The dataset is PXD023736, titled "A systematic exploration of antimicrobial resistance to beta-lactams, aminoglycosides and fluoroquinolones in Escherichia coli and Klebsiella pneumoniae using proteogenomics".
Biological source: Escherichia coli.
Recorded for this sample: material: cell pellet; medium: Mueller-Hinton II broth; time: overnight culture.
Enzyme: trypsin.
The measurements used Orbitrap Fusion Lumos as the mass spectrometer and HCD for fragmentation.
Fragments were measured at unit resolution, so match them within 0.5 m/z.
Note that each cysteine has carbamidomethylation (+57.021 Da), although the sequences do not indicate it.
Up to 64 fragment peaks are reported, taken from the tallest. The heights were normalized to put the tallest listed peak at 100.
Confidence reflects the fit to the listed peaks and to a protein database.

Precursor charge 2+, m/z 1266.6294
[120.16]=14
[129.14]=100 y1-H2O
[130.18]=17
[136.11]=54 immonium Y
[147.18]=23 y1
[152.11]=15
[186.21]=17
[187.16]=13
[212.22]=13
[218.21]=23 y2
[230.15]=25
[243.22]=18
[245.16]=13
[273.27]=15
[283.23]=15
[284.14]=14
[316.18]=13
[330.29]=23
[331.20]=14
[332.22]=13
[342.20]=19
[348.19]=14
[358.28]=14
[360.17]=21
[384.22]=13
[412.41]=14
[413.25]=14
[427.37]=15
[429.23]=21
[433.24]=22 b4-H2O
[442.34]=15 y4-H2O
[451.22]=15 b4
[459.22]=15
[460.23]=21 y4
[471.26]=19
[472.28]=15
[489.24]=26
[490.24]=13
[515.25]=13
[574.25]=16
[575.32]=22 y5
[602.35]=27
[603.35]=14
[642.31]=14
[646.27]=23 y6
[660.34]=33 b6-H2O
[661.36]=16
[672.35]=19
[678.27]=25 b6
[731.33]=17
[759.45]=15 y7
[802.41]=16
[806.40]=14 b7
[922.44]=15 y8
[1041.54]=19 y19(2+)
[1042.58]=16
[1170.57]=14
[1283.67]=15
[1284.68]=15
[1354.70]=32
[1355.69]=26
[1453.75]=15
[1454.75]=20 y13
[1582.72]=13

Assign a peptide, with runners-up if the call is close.
EGYTKVQNASYQVAAYLADEIAK
Conf.: firm